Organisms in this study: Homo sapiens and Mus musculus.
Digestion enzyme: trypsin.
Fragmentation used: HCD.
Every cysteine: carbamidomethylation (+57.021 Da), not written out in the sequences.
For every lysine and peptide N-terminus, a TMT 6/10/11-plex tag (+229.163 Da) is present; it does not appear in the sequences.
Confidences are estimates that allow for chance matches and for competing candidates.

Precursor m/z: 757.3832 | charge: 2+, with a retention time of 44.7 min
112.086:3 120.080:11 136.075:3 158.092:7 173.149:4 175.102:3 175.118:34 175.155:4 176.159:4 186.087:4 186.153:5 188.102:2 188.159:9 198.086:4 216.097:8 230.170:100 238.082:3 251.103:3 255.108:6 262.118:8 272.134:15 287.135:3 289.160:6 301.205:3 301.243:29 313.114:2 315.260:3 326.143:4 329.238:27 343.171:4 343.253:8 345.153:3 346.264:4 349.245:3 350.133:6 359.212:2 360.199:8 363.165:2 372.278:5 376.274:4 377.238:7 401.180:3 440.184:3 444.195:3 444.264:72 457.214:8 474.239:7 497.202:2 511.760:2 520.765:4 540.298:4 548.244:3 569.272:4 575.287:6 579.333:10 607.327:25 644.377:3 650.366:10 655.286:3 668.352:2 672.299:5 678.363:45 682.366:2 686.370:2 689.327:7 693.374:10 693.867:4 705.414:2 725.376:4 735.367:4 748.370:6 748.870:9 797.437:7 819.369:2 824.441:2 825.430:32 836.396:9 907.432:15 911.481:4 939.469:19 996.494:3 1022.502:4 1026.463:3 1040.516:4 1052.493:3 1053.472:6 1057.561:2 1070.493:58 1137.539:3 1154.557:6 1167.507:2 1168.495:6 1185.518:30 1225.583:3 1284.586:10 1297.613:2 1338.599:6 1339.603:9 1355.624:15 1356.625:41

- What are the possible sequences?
  VDYAFNTNANR - 99%

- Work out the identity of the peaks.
  Imm-R-NH3 at 112.086; Imm-F at 120.080; Imm-Y at 136.075; y1-NH3 at 158.092; y1 at 175.118; NA internal at 186.087; NT-CO internal at 188.102; NT-H2O internal at 198.086; NT internal at 216.097; intact tag at 230.170; FN internal at 262.118; y2-NH3 at 272.134; TNA internal at 287.135; y2 at 289.160; a1 at 301.243; b1 at 329.238; y3-NH3 at 343.171; FNT-H2O internal at 345.153; DYA internal at 350.133; y3 at 360.199; FNT internal at 363.165; b2 at 444.264; y4-NH3 at 457.214; y4 at 474.239; DYAF internal at 497.202; y5 at 575.287; a3 at 579.333; b3 at 607.327; a4 at 650.366; y6-NH3 at 672.299; b4 at 678.363; y6 at 689.327; precursor-H2O++ at 748.370; precursor-NH3++ at 748.870; a5 at 797.437; y7-NH3 at 819.369; b5 at 825.430; y7 at 836.396; y8 at 907.432; a6 at 911.481; b6 at 939.469; b7-H2O at 1022.502; b7 at 1040.516; y9-H2O at 1052.493; y9-NH3 at 1053.472; y9 at 1070.493; b8-NH3 at 1137.539; b8 at 1154.557; y10-H2O at 1167.507; y10-NH3 at 1168.495; y10 at 1185.518; b9 at 1225.583

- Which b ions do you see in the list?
  b1, b2, b3, b4, b5, b6, b7, b8 and b9.